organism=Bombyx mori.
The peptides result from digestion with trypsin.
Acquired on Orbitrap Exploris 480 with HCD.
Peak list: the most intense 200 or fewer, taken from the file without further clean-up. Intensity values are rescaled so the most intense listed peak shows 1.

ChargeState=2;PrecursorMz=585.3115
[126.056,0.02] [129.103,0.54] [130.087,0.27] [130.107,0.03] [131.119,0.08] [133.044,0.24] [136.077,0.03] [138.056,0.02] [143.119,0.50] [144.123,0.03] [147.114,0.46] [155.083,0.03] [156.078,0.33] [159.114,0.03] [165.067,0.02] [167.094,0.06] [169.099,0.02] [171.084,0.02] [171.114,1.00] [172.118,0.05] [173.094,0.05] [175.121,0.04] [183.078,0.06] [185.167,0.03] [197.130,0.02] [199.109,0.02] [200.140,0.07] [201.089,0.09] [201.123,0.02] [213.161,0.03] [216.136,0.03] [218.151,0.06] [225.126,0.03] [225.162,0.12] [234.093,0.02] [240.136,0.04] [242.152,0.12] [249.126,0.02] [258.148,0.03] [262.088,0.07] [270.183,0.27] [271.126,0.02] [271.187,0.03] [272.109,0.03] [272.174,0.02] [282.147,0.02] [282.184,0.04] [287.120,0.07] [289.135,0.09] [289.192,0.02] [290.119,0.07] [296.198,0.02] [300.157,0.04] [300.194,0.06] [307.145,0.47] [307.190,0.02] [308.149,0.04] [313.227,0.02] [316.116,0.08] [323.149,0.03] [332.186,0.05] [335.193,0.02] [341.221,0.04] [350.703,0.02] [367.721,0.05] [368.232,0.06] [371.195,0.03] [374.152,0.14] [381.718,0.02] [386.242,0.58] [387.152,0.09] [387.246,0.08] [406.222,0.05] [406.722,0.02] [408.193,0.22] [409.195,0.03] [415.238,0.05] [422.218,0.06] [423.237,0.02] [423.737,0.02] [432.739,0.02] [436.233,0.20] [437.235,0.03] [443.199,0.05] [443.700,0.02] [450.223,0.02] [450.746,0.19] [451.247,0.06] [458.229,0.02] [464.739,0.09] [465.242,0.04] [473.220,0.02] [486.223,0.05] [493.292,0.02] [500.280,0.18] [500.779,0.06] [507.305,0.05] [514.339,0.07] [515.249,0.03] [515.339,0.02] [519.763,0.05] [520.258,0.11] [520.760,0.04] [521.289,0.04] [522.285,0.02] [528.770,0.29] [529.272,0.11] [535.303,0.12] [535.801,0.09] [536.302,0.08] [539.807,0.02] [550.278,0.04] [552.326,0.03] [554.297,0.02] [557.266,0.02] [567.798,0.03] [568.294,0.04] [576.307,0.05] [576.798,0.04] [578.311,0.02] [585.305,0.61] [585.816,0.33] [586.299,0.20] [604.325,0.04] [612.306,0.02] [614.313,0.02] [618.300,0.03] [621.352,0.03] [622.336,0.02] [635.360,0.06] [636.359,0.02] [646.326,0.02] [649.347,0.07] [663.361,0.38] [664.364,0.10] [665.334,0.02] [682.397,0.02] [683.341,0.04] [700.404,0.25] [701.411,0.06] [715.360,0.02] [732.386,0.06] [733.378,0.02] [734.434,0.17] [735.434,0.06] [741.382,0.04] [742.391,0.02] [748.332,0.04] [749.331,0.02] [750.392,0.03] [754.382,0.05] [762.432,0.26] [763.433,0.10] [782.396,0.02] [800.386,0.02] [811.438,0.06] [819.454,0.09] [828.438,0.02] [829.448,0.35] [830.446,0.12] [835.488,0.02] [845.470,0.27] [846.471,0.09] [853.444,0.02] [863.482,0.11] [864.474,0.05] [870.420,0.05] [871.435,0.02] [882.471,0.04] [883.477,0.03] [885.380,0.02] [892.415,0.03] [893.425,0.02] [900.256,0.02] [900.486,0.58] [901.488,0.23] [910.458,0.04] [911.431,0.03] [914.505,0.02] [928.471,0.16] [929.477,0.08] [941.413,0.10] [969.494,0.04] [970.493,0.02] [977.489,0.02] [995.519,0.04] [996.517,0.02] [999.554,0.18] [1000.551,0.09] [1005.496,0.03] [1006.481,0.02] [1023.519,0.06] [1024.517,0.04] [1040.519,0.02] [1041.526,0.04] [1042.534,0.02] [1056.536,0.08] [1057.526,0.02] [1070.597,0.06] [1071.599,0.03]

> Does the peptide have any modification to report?
The answer is yes: carbamidomethylation on H3 and carbamidomethylation on C8.

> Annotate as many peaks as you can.
y1 (147.114), y2 (307.145), y3 (408.193), y7 (928.471), y7^2+ (464.739), y8 (1056.536), y8^2+ (528.770), b2 (242.152), b3 (436.233), b4 (535.303), b5 (663.361), b5^2+ (332.186), b6 (762.432), b6^2+ (381.718), b7 (863.482), b8 (1023.519), y1-H2O (129.103), y1-NH3 (130.087), y2-H2O (289.135), y2-NH3 (290.119), y5-NH3 (618.300), y7-H2O (910.458), y8-H2O^2+ (519.763), y8-NH3^2+ (520.258), b2-NH3 (225.126), b7-H2O (845.470), b7-H2O^2+ (423.237), b8-H2O (1005.496), b8-NH3 (1006.481), a4 (507.305), a6 (734.434), a7 (835.488), a8 (995.519), p-H2O^2+ (576.307), p-NH3^2+ (576.798), internal-QH[+57.0215]V (422.218), internal-H[+57.0215]VQV (521.289), internal-QH[+57.0215]VQ (550.278), C(cam) immonium (133.044), y1-H2O isotope (130.107), y2 isotope (308.149), y3 isotope (409.195), b3 isotope (437.235), y7^2+ isotope (465.242), y8-NH3^2+ isotope (520.760), y8^2+ isotope (529.272), b4 isotope (536.302), b5 isotope (664.364), a6 isotope (735.434), b6 isotope (763.433), b7-H2O isotope (846.471), y7 isotope (929.477), a8 isotope (996.517), b8 isotope (1024.517)

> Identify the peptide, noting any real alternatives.
IQH[+57.0215]VQVTC[+57.0215]K
Confidence: 0.90

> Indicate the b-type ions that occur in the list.
b2, b3, b4, b5, b6, b7 and b8.